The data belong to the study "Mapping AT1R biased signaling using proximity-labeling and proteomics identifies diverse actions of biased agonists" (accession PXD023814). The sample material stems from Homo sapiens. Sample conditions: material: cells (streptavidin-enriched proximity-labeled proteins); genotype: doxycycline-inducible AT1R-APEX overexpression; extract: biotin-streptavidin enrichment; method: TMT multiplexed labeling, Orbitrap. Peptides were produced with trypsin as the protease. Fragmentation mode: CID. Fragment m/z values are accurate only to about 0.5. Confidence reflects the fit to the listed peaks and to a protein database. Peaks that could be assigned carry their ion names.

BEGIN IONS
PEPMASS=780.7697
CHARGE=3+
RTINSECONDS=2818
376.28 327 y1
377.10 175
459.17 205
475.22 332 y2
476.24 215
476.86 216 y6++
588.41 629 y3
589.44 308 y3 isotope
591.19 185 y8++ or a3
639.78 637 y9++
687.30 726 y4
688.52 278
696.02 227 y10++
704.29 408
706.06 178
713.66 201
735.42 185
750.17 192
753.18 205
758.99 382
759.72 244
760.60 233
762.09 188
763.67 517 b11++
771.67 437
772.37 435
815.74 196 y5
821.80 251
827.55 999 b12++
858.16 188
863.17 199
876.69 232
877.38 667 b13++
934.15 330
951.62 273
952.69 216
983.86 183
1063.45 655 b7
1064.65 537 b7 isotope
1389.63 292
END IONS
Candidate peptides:
* (+229.16)-QNFSDEIPVEHQVLVK(+229.16) (99%)
PTMs: a TMT 6/10/11-plex tag on the N-terminus and a TMT 6/10/11-plex tag on K16
Formula: C100[13C]8H172N24[15N]2O31
Error: -0.8 ppm
Explained intensity: 53%
Cleavages seen: 8 of 15
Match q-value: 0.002
From protein: Secretory carrier-associated membrane protein 4 (SCAMP4, Q969E2)
Organism: Homo sapiens
Measured neutral mass: 2339.287 Da
Termini: one end was not made by the enzyme
Order not shown by the fragments: Q1-E6, P8-E10